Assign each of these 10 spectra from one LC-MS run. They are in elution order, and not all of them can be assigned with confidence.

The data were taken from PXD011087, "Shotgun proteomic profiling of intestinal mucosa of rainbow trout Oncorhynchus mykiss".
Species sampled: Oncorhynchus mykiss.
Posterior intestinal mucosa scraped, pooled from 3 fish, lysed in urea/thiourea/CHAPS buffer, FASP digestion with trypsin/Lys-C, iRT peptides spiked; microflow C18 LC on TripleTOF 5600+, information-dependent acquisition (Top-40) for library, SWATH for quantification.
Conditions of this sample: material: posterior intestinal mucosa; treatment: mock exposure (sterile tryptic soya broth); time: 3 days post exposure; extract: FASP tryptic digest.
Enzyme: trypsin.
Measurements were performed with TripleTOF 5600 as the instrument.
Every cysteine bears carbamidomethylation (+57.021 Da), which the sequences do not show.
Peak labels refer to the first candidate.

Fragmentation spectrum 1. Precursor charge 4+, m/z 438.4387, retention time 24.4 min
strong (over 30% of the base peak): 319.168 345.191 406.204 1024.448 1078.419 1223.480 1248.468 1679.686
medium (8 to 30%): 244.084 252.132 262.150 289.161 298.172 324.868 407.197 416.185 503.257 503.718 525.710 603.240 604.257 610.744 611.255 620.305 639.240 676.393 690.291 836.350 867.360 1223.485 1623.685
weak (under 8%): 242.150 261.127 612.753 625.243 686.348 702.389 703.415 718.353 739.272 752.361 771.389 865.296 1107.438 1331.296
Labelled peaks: no assignments
ID: none found

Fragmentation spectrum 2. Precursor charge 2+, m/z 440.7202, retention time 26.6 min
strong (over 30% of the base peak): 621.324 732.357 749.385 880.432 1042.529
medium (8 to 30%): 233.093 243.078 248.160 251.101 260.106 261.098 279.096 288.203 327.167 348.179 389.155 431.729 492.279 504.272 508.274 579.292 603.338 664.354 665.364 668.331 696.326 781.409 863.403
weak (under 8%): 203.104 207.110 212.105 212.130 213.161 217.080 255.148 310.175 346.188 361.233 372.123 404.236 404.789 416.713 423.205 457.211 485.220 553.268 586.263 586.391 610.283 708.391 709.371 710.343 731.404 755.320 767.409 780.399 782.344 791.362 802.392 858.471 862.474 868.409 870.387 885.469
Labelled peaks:
248.160	y2 +TK
492.279	y4 +MI
621.324	y5 +E
749.385	y6 +Q
260.106	b2 +MQ
389.155	b3 +E
732.357	y6-NH3
243.078	b2-NH3
372.123	b3-NH3
ID: MQEMITK, probability 50%

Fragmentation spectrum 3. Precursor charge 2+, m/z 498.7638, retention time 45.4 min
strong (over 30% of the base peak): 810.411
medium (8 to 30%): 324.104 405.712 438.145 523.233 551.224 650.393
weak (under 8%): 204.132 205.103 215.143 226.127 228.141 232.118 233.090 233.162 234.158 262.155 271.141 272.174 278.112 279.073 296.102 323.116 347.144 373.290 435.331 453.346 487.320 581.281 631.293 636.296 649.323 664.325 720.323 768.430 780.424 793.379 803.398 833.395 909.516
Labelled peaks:
487.320	y4
650.393	y5 +Y
810.411	y6 +C
405.712	y6^2+
347.144	b3 +SVC
793.379	y6-NH3
833.395	b7-NH3
278.112	YN internal
324.104	CY internal
438.145	CYN internal
551.224	CYNI internal
ID: SVCYNILK, probability 40%

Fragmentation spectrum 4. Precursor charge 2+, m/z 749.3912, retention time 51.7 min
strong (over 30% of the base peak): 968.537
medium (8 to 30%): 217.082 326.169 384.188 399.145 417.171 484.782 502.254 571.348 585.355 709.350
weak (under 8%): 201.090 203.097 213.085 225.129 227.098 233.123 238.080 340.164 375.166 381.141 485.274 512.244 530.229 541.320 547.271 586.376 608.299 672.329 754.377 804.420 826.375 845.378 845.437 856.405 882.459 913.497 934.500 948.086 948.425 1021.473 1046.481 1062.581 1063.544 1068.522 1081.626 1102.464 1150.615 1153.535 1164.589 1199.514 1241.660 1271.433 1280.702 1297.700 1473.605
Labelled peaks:
585.355	y5
968.537	y9
484.782	y9^2+
1081.626	y10 +L
541.320	y10^2+
1297.700	y12 +SE
201.090	b2 +EA
399.145	b4-H2O
512.244	b5-H2O
213.085	PD internal
217.082	SE internal
326.169	PDL internal
384.188	PNAT internal
ID: EASELPNATPDLIK, probability 50%

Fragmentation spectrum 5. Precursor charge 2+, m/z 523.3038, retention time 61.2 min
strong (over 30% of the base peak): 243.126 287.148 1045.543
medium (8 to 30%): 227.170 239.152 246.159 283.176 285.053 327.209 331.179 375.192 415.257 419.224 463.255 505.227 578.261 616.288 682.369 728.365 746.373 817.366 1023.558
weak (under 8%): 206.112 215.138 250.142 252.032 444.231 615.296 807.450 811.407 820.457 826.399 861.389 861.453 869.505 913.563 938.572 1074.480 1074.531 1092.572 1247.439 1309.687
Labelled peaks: no assignments
ID: unknown

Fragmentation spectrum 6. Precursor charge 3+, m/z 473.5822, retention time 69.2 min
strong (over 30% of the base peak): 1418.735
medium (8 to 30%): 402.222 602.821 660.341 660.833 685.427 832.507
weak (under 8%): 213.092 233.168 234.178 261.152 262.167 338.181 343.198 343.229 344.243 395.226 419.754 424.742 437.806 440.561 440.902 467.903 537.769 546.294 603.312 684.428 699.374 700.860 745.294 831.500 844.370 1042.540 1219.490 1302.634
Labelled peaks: no assignments
ID: unknown

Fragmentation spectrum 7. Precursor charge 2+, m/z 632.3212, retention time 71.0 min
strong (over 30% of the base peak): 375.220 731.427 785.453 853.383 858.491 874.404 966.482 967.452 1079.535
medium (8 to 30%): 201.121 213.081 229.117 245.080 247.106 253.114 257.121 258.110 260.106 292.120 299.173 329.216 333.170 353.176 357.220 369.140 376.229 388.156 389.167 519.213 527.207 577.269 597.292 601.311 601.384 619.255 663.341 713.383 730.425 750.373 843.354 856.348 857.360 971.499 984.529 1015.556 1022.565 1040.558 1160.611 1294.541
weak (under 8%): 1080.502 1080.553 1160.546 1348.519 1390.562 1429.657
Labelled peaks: no assignments
ID: unknown

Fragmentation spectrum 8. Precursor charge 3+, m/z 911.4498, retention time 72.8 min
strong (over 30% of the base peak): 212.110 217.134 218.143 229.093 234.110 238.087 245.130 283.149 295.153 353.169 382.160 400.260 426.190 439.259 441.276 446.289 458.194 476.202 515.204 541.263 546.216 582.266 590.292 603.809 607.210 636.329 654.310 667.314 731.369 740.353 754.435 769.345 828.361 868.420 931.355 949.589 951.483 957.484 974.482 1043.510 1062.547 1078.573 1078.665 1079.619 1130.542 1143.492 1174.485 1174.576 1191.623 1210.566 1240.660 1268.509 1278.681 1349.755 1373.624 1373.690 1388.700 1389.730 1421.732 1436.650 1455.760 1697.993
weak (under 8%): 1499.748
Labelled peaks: no assignments
ID: not identified

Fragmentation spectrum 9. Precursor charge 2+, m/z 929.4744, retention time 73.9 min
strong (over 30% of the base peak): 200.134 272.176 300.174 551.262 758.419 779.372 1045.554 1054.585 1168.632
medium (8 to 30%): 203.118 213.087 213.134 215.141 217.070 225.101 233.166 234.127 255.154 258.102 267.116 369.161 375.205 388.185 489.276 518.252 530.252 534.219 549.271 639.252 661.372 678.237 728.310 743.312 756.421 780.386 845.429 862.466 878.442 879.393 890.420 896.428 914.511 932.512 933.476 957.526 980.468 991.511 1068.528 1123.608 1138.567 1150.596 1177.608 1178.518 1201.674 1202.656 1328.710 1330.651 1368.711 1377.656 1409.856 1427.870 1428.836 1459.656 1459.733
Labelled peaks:
375.205	y3 +AER
957.526	y9
1054.585	y10 +P
1168.632	y11 +N
300.174	b2 +WL
272.176	a2
ID: WLVMCNPGLAEVIAER, probability 40%

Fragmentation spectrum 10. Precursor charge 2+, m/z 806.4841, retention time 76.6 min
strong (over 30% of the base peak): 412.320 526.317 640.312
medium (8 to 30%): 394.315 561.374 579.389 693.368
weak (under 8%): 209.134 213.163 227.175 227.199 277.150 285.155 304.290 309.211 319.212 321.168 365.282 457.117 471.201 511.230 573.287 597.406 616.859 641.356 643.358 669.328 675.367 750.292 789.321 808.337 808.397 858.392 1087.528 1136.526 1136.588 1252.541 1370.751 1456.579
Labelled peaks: no assignments
ID: no peptide assigned